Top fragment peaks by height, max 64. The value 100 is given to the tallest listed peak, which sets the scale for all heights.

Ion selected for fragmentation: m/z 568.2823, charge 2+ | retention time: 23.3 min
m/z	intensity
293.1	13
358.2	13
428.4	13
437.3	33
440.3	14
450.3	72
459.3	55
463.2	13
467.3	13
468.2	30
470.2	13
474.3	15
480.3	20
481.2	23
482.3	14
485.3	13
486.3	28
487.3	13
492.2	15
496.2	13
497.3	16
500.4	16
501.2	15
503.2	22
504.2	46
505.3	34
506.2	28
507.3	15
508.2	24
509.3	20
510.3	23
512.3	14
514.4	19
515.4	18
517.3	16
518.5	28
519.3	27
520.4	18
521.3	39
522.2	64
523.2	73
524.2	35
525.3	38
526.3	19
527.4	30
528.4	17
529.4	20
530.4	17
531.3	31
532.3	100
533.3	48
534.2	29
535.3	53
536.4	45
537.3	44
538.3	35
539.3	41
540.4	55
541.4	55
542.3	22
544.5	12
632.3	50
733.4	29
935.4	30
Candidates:
  VTTTTGAEAER: 90%
Mods: none
Formula: C45H78N14O20
Monoisotopic mass: 1134.5517 Da
Error: -1.4 ppm
Matched intensity: 11%
Cleavages seen: 3 of 10
From protein: Kinesin (TCDM_07969, V5B8X9)
Protein positions: 424-434
Taxon: Trypanosoma cruzi
Order not shown by the fragments: V1-T2, G6-R11
Peak annotations: 468.2 (y9++) | 486.3 (b5-H2O) | 504.2 (y4 or b5) | 632.3 (y6) | 733.4 (y7) | 935.4 (y9)

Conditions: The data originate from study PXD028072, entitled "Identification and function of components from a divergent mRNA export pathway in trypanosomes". The origin of the sample is Trypanosoma cruzi Dm28c. Sample details: strain: Dm28c; treatment: pull-down bait TcSub2. Digestion protease: trypsin. What were the spectra measured on? LTQ Orbitrap XL ETD. The fragment scans are low resolution (about ±0.5 m/z).